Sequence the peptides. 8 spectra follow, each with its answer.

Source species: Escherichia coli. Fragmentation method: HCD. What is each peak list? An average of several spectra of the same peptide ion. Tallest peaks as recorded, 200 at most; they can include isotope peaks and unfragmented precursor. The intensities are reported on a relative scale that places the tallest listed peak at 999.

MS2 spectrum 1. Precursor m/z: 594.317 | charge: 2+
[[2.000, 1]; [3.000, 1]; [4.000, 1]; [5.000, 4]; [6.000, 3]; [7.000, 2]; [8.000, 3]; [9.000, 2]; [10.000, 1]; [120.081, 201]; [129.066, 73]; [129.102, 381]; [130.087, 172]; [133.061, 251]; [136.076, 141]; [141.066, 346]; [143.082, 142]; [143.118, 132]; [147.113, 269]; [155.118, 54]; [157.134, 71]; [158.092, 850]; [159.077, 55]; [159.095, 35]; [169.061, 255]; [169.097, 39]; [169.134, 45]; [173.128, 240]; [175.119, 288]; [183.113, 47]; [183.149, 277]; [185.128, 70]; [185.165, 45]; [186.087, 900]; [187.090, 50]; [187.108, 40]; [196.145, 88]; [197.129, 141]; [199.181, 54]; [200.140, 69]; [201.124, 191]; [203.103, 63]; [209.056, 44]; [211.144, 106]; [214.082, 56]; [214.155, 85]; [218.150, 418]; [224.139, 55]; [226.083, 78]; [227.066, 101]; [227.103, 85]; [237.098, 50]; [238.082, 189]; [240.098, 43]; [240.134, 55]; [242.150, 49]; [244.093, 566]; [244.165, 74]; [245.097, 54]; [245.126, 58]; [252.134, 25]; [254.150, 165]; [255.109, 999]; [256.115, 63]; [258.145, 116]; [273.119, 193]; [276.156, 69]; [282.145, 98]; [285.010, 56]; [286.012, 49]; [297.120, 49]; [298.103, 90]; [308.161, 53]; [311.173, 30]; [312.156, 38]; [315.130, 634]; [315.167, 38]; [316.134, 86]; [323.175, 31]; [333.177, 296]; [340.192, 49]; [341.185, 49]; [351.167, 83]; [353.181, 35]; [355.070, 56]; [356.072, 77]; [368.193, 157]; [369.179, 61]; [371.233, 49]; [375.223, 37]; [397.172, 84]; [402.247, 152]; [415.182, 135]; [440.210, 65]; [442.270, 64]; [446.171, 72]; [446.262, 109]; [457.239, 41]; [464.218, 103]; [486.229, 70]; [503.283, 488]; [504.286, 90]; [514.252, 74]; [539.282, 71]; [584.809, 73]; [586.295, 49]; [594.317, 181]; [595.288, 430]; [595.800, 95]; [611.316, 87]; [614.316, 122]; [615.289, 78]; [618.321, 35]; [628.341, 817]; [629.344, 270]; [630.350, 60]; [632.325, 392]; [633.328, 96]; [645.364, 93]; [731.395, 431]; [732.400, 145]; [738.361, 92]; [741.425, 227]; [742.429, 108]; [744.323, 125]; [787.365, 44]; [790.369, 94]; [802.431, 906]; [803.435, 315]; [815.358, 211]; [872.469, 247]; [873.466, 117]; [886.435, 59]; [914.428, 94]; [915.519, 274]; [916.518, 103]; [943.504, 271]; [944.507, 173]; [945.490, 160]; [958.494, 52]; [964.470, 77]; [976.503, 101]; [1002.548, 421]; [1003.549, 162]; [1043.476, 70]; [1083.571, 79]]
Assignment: NASIAVEGLDAK
Posterior probability: 99%
Other contenders: none
Mods: none | Taxon: Escherichia coli
Interpreted peaks: b(3)-H2O (255.11), y(8) (802.43), b(2) (186.09), a(2) (158.09), y(5) (503.28), y(7) (731.40), y(10) (1002.55), y(2) (218.15), y(6) (632.33), y(1)-H2O (129.10), internal AS-H2O (141.07), y(8) iso1 (803.44), y(3) (333.18), y(9) (915.52), y(1) (147.11), b(2)-NH3 (169.06), b(3) (273.12), y(2)-NH3 (201.12), precursor^2 (594.32), y(1)-NH3 (130.09), y(10) iso1 (1003.55), b(4)-H2O (368.19), y(7) iso1 (732.40), internal EGLD (415.18), y(6)-H2O (614.32), y(4) (446.26), y(9) iso1 (916.52), y(6) iso1 (633.33), y(5) iso1 (504.29), internal IA-CO (157.13), b(6)-NH3 (539.28), internal IA (185.13), y(2)-H2O (200.14), b(5)-NH3 (440.21), b(3)-H2O iso1 (256.12), b(4)-NH3 (369.18), a(3) (245.13), internal AS (159.08), b(2) iso1 (187.09), internal SIAV (371.23), b(5) (457.24), y(3)-H2O (315.17), a(2) iso1 (159.10)

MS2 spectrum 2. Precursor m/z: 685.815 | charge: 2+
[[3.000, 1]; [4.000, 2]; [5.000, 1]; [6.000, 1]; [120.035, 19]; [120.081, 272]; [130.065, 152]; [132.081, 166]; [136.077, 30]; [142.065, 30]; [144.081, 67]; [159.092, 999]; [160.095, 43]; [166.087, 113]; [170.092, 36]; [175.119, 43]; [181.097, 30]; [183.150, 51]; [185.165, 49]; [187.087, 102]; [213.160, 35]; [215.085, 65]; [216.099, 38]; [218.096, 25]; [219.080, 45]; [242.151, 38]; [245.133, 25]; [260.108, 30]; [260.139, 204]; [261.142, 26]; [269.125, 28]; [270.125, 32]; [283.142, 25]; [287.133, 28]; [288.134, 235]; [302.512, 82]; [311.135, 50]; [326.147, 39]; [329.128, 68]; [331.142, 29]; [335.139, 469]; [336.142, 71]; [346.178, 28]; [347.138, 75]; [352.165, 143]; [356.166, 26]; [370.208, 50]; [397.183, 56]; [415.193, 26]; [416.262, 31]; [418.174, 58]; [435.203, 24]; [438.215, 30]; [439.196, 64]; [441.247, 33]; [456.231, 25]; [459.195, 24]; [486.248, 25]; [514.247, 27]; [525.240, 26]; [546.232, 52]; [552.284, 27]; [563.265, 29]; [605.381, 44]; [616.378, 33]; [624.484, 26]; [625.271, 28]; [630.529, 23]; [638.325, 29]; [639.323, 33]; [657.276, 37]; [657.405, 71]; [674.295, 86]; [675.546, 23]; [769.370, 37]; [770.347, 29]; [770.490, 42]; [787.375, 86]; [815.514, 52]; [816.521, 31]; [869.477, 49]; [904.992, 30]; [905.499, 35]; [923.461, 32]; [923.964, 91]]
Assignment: MSQAGAQLMTWF
Posterior probability: 99%
Other contenders: none
Mods: none
Interpreted peaks: imm(W) (159.09), imm(F) (120.08), y(2) (352.17), y(1) (166.09), b(8) (787.38), b(7) (674.30), b(3) (347.14), b(3)-H2O (329.13), b(4) (418.17), b(6) (546.23), internal GAQL (370.21), b(2) (219.08), imm(W) iso1 (160.10), b(8)-H2O (769.37), b(7)-NH3 (657.28), b(8)-NH3 (770.35), internal SQA (287.13), internal LMT (346.18), internal SQA-H2O (269.13), y(3)-H2O (435.20)

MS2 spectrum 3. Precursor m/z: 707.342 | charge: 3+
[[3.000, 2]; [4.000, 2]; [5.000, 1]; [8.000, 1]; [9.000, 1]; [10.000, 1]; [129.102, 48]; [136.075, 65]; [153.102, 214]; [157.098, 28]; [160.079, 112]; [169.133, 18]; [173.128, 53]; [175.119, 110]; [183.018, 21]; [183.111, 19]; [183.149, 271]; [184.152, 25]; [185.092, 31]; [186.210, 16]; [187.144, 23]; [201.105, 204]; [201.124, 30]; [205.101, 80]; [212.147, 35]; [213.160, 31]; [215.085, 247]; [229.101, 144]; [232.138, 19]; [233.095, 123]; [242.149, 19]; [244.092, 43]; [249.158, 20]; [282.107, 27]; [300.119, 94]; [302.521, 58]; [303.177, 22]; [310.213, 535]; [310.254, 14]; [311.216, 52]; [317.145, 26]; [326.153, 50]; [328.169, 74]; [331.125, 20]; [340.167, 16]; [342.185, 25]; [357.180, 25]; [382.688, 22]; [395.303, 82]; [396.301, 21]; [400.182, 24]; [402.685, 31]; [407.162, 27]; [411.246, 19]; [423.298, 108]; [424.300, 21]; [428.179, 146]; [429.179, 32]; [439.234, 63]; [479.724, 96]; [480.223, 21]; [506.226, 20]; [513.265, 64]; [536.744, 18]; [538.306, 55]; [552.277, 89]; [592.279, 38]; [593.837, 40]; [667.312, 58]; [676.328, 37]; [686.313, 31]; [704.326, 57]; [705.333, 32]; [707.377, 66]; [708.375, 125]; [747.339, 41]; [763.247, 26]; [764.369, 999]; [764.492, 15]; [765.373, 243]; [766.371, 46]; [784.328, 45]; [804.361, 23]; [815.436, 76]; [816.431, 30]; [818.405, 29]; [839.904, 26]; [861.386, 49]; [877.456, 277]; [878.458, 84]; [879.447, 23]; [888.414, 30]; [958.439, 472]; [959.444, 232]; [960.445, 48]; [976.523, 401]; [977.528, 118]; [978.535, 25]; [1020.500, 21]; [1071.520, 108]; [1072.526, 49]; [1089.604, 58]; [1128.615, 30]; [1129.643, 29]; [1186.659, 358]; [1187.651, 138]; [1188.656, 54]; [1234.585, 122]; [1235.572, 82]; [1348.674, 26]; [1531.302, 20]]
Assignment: MTIPSDQLYLPGHDYVDR
Posterior probability: 99%
Other contenders: none
Mods: none | Taxon: Escherichia coli
Interpreted peaks: y(8) (958.44), b(2)-H2O (215.09), y(8) iso1 (959.44), internal PSDQ (428.18), b(2) (233.10), y(10) (1234.59), y(1) (175.12), y(9) (1071.52), y(8)^2 (479.72), internal PSD (300.12), y(4) (552.28), y(10) iso1 (1235.57), a(2) (205.10), b(3)-H2O (328.17), imm(Y) (136.08), y(5) (667.31), internal PSDQLY (704.33), y(9) iso1 (1072.53), y(7) (861.39), y(8) iso2 (960.45), y(15)^3 (592.28), internal PSDQ iso1 (429.18), internal PSDQLY iso1 (705.33), y(6)^2 (402.69), internal PGHD (407.16), internal PSD-H2O (282.11), internal DQL (357.18), y(6) (804.36), y(8)^2 iso1 (480.22), internal SDQ (331.13)

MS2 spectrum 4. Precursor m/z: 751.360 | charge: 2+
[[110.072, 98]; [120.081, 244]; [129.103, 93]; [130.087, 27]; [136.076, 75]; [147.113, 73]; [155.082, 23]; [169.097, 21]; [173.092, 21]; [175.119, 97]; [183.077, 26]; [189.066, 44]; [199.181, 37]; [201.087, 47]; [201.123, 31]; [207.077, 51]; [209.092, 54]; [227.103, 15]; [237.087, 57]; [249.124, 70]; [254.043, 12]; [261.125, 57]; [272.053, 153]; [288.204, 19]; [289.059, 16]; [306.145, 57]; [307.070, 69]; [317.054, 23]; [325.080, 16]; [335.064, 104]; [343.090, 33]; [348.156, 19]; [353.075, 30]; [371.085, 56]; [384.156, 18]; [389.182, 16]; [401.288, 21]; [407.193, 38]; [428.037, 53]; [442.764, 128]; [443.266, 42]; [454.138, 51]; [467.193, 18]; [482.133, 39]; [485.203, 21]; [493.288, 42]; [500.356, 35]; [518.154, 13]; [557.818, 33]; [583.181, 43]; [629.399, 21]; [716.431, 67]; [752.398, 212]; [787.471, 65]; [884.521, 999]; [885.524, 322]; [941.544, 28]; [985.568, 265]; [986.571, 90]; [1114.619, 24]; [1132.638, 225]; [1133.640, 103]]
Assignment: MS(ph)AFTPASEVLLR
Posterior probability: 99%
Other contenders: none
Mods: phosphorylation on S2 | Taxon: Escherichia coli
Interpreted peaks: y(8) (884.52), y(8) iso1 (885.52), y(9) (985.57), imm(F) (120.08), y(10) (1132.64), y(8)^2 (442.76), y(10) iso1 (1133.64), y(1) (175.12), y(9) iso1 (986.57), internal FT (249.12), y(6) (716.43), y(7) (787.47), y(8)^2 iso1 (443.27), y(9)^2 (493.29), y(4) (500.36), y(10)-H2O^2 (557.82), y(10)-H2O (1114.62), y(3) (401.29), internal PA (169.10), y(5) (629.40), y(2) (288.20)

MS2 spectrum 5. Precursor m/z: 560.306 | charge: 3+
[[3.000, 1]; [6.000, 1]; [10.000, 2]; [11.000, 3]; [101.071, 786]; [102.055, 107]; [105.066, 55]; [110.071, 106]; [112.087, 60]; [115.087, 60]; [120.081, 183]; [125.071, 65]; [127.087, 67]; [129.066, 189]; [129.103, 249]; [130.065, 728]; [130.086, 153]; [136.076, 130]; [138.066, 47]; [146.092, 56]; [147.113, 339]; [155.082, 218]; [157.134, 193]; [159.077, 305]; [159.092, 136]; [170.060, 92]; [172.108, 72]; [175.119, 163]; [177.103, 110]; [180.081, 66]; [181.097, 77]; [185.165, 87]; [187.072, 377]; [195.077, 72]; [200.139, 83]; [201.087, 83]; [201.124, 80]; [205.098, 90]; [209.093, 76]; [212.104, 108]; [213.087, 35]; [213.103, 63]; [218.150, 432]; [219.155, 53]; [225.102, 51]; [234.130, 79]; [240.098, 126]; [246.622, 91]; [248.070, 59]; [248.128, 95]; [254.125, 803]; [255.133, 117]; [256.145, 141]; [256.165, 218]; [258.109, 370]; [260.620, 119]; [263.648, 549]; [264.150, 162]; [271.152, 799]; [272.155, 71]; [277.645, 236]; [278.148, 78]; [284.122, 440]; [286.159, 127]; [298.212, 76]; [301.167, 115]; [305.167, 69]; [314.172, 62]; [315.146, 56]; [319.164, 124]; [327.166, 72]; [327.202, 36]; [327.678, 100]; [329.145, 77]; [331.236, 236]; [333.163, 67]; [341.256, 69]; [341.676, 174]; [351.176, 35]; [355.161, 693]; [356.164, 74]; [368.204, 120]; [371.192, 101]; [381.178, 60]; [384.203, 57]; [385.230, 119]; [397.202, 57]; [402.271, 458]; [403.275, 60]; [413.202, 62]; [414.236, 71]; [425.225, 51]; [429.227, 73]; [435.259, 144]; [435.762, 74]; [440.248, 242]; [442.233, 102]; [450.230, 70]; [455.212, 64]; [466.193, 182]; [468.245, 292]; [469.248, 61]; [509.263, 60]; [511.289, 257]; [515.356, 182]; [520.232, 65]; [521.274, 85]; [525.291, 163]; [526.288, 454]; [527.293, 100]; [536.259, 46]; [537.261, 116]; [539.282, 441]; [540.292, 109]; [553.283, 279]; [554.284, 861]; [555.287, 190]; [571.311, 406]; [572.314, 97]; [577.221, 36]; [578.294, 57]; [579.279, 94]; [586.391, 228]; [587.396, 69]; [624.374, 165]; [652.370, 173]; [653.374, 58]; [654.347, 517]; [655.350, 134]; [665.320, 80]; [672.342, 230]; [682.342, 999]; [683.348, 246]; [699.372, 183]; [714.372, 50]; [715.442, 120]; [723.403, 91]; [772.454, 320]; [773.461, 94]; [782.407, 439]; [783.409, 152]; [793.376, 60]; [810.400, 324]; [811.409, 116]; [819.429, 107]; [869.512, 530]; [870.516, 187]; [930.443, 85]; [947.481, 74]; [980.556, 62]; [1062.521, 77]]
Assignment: NRPWQQPGEALALAK
Posterior probability: 99%
Other contenders: none
Mods: none | Taxon: Escherichia coli
Interpreted peaks: b(5) (682.34), b(4) (554.28), b(2)-NH3 (254.13), b(2) (271.15), imm(Q) (101.07), internal PGEA (355.16), y(9) (869.51), a(5) (654.35), y(4) (402.27), a(4) (526.29), internal PGEALA (539.28), internal PGE (284.12), a(6) (782.41), y(2) (218.15), internal GEA (258.11), y(1) (147.11), b(6) (810.40), y(8) (772.45), internal PGEAL (468.25), y(1)-H2O (129.10), b(5) iso1 (683.35), internal RPW (440.25), b(4)^2 (277.65), y(3) (331.24), y(6) (586.39), internal ALA (256.17), b(4) iso1 (555.29), y(9) iso1 (870.52), y(5) (515.36), b(5)^2 (341.68), y(1)-NH3 (130.09), a(6) iso1 (783.41), y(9)^2 (435.26), imm(W) (159.09), a(5) iso1 (655.35), internal GEA-H2O (240.10), b(3) (368.20), y(7) (715.44), b(2)-NH3 iso1 (255.13), b(6) iso1 (811.41), b(4)-NH3 (537.26), internal PGEALA iso1 (540.29), imm(E) (102.06), internal GEAL (371.19), a(4) iso1 (527.29), y(8) iso1 (773.46), y(2)-H2O (200.14), y(2)-NH3 (201.12), b(5)-NH3 (665.32), b(4)^2 iso1 (278.15), internal LAL (298.21), internal PGEA iso1 (356.16), y(9)^2 iso1 (435.76), b(2) iso1 (272.16), y(6) iso1 (587.40), b(5)-NH3^2 (333.16), internal EAL (314.17), internal PGEAL iso1 (469.25), b(6)-NH3 (793.38), imm(R-NH3) (112.09), y(4) iso1 (403.28), y(2) iso1 (219.16), b(3)-NH3 (351.18)

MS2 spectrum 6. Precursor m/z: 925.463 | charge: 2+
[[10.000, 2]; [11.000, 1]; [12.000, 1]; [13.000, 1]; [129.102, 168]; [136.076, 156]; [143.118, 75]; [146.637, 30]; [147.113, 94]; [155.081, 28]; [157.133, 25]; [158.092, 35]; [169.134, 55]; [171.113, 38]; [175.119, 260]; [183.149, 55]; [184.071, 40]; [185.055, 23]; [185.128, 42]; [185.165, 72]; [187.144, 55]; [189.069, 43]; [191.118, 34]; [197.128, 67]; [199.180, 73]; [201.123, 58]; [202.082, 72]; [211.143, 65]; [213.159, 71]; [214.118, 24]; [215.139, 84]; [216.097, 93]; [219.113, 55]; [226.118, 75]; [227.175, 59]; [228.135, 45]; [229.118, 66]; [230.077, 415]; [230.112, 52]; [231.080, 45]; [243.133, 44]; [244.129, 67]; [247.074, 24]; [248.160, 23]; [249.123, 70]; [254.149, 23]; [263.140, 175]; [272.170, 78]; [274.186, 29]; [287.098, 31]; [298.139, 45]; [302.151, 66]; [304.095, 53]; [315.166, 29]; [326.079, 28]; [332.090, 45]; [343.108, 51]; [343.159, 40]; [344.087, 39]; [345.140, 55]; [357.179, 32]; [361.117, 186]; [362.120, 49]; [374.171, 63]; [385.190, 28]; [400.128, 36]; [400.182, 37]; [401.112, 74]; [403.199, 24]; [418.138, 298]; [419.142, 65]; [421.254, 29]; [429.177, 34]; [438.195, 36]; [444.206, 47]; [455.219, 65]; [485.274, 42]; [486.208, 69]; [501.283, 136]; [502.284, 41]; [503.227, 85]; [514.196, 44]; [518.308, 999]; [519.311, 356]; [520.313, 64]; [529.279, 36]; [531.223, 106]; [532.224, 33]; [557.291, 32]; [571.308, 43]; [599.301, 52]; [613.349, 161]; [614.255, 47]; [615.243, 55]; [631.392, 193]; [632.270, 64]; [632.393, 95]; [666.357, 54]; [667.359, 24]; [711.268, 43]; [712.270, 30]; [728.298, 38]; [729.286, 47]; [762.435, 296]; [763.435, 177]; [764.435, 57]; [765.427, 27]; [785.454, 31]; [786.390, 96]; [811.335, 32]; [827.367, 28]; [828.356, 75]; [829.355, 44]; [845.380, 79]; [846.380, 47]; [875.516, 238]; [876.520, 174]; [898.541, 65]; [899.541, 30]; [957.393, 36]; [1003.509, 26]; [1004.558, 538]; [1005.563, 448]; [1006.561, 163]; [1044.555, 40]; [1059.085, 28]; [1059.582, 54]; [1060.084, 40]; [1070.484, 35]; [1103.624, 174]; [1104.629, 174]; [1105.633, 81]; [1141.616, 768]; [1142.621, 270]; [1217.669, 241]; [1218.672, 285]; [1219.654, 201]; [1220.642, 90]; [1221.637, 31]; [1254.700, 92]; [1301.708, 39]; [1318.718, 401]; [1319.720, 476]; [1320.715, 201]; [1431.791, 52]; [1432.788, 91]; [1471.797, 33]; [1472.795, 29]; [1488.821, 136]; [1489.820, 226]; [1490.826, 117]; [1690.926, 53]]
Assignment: NDMGLTN(deam)VEIMIPFVR
Posterior probability: 99%
Other contenders: none
Mods: deamidation on N7 | Taxon: Escherichia coli
Interpreted peaks: y(4) (518.31), y(8) (1004.56), y(8) iso1 (1005.56), b(2) (230.08), y(4) iso1 (519.31), b(4) (418.14), y(6) (762.44), y(1) (175.12), y(7) (875.52), y(13) (1489.82), y(5) (631.39), b(3) (361.12), y(6) iso1 (763.44), y(9) (1103.62), y(7) iso1 (876.52), y(9) iso1 (1104.63), y(8) iso2 (1006.56), y(4)-NH3 (501.28), y(13) iso1 (1490.83), b(5) (531.22), y(5) iso1 (632.39), y(12) (1432.79), a(5) (503.23), internal LT (215.14), y(9) iso2 (1105.63), internal GL-CO (143.12), b(8)-H2O (828.36), b(4)-NH3 (401.11), a(2) (202.08), internal LT-H2O (197.13), internal VE (229.12), internal MGL (302.15), internal IP (211.14), b(4) iso1 (419.14), b(6) (632.27), y(4) iso2 (520.31), internal EIM (374.17), internal VE-CO (201.12), y(6) iso2 (764.44), internal IP-CO (183.15), internal LT-CO (187.14), b(6)-NH3 (615.24), internal DMG (304.10), b(3)-H2O (343.11), b(3) iso1 (362.12), b(6)-H2O (614.26), b(7)-H2O (729.29), b(2) iso1 (231.08), b(8)-H2O iso1 (829.36), b(5)-NH3 (514.20), internal EI (243.13), internal MG (189.07), y(4)-NH3 iso1 (502.28), b(3)-NH3 (344.09), internal GL (171.11), b(4)-H2O (400.13), b(9)-H2O (957.39), y(1)-NH3 (158.09), b(10)-H2O (1070.48), b(5) iso1 (532.22), y(13)-H2O (1471.80), y(2) (274.19), y(3) (421.25), y(13)-H2O iso1 (1472.80), y(6) iso3 (765.43), internal MGLT (403.20), internal DM (247.07)

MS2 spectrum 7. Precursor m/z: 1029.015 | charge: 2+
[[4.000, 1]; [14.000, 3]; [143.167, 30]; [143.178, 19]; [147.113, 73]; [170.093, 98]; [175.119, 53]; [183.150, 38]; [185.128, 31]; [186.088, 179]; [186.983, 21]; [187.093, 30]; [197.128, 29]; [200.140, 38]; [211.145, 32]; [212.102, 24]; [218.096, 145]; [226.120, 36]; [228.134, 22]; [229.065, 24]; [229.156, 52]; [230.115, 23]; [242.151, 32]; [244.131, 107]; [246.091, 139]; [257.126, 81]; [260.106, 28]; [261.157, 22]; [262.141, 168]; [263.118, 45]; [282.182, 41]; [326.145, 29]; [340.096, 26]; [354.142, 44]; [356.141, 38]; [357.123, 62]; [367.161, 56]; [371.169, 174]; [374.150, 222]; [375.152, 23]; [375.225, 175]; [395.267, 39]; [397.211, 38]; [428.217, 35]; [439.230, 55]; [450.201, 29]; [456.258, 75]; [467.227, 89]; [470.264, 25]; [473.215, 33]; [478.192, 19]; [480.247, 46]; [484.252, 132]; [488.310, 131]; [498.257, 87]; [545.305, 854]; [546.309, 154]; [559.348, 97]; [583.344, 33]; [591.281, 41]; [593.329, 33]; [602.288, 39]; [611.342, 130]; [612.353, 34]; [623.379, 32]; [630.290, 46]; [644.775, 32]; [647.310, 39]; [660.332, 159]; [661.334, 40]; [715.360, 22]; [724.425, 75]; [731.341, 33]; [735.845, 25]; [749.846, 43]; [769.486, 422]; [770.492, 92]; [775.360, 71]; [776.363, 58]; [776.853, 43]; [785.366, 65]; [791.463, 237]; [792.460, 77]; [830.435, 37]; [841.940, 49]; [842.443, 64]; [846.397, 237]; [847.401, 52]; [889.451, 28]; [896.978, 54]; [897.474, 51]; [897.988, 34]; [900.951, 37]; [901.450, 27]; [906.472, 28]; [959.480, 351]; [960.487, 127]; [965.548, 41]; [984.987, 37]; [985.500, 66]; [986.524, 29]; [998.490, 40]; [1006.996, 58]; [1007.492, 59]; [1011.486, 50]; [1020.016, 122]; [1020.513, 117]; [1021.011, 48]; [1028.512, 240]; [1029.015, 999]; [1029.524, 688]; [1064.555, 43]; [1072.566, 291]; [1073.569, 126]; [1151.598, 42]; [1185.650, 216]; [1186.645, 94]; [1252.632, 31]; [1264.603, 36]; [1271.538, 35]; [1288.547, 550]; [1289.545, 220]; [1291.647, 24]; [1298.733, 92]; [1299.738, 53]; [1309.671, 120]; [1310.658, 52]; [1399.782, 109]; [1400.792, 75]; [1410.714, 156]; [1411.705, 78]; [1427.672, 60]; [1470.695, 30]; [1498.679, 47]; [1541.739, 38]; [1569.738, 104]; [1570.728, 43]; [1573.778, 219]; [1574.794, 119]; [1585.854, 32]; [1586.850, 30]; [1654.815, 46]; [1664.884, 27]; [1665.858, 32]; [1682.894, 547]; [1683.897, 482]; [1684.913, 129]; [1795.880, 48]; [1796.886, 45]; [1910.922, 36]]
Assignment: N(deam)MQPGETLLIIADDPATTR
Posterior probability: 95%
Other contenders: none
Mods: deamidation on N1 | Taxon: Escherichia coli
Interpreted peaks: precursor^2 (1029.02), y(5) (545.31), precursor^2 iso1 (1029.52), y(16) (1682.89), y(16) iso1 (1683.90), y(9) (959.48), y(10) (1072.57), y(8) (846.40), y(11) (1185.65), y(6) (660.33), y(5) iso1 (546.31), internal PGETLL (611.34), y(16) iso2 (1684.91), y(9) iso1 (960.49), y(10) iso1 (1073.57), precursor-H2O^2 (1020.02), precursor-H2O^2 iso1 (1020.51), y(13) (1399.78), y(11) iso1 (1186.65), y(12) (1298.73), internal PGETL (498.26), y(13) iso1 (1400.79), y(7) (775.36), b(3)-H2O (357.12), y(7) iso1 (776.36), y(17)-H2O^2 (896.98), y(12) iso1 (1299.74), y(1) (175.12), y(8) iso1 (847.40), y(17)-H2O^2 iso1 (897.47), precursor-H2O^2 iso2 (1021.01), y(9)^2 (480.25), y(6) iso1 (661.33), internal PGETLL iso1 (612.35), y(17)-H2O^2 iso2 (897.99), y(11)^2 (593.33), y(15) (1585.85), y(15) iso1 (1586.85), y(16)-H2O (1664.88), b(2)-H2O (229.07)

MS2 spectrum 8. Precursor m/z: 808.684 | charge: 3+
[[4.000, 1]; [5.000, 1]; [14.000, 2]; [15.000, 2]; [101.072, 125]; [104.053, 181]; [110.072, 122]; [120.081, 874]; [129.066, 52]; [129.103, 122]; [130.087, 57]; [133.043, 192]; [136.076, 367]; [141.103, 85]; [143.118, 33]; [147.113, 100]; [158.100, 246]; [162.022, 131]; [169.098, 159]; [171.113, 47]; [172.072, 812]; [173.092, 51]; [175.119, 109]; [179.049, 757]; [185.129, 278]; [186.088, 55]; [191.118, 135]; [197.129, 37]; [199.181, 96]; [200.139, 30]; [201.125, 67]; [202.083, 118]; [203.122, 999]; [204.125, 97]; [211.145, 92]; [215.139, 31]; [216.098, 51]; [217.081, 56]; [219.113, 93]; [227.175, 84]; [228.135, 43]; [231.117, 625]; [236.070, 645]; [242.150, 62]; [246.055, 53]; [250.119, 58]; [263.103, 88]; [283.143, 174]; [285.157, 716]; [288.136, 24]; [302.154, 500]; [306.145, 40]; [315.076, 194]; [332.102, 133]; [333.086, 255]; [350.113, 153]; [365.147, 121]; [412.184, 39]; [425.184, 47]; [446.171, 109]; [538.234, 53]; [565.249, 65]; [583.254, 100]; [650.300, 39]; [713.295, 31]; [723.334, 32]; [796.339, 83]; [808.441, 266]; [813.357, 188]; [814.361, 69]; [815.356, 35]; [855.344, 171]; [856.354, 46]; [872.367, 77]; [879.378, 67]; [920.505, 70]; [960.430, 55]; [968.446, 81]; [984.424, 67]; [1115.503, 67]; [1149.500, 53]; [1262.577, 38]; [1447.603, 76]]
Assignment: MVAFSNYFFDTTQGHSQINGC(cam)
Posterior probability: 90%
Other contenders: none
Mods: carbamidomethylation on C21 | Taxon: Escherichia coli
Interpreted peaks: a(2) (203.12), imm(F) (120.08), internal NG (172.07), y(1) (179.05), internal ING (285.16), y(2) (236.07), b(2) (231.12), b(3) (302.15), imm(Y) (136.08), y(3)-NH3 (333.09), imm(C(cam)) (133.04), b(7) (813.36), imm(M) (104.05), y(8)-NH3 (855.34), y(3) (350.11), internal AF-CO (191.12), y(3)-H2O (332.10), imm(Q) (101.07), imm(H) (110.07), internal SNY (365.15), internal SN (202.08), y(4)-NH3 (446.17), a(2) iso1 (204.13), internal AF (219.11), internal FD (263.10), b(7)-NH3 (796.34), y(8) (872.37), y(13)-NH3 (1447.60), b(7) iso1 (814.36), internal QI (242.15), internal DT (217.08), b(8) (960.43), internal QG (186.09), internal SQ (216.10), internal NYF (425.18), internal VA (171.11), y(8)-NH3 iso1 (856.35), internal IN (228.14), internal AFS (306.15), b(6) (650.30), b(7) iso2 (815.36), internal VA-CO (143.12), internal IN-CO (200.14), internal AFS-H2O (288.14)